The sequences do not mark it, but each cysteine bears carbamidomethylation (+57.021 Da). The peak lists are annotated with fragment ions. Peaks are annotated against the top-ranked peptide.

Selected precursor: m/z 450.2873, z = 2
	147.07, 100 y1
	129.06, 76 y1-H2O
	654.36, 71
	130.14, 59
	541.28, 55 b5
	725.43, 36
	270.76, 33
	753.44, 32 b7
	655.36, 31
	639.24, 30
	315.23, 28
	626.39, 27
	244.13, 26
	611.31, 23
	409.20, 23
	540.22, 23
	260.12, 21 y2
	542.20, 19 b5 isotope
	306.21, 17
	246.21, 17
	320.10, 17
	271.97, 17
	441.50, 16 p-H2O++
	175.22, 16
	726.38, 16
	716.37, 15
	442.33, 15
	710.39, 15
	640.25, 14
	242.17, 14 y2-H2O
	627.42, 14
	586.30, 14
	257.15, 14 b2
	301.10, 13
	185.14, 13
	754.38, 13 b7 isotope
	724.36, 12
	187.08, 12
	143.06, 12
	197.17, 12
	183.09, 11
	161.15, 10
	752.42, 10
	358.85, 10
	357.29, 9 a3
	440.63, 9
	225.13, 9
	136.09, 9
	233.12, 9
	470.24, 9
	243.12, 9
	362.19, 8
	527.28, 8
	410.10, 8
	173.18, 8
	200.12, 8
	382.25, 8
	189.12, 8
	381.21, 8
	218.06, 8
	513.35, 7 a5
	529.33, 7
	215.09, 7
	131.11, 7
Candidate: QKQGVVLK (high)
Elemental formula: C40H74N12O11 | Monoisotopic mass: 898.5600 Da | Error: +0.1 ppm | Explained intensity: 30% | Backbone bonds with an ion: 4 of 7 | Protein match: Interferon-induced, double-stranded RNA-activated protein kinase (EIF2AK2, P19525) | Organism: Homo sapiens | Measured neutral mass: 898.560 Da | Order not fixed by the main ion series: Q1-K2, Q3-V5

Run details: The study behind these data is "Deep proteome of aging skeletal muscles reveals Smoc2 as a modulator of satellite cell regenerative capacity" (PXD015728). The sample was prepared from Homo sapiens. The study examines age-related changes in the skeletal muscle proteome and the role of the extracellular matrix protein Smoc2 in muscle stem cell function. The digestion used trypsin. The measurements were made on Orbitrap Fusion Lumos. Fragment tolerance: 0.5 m/z.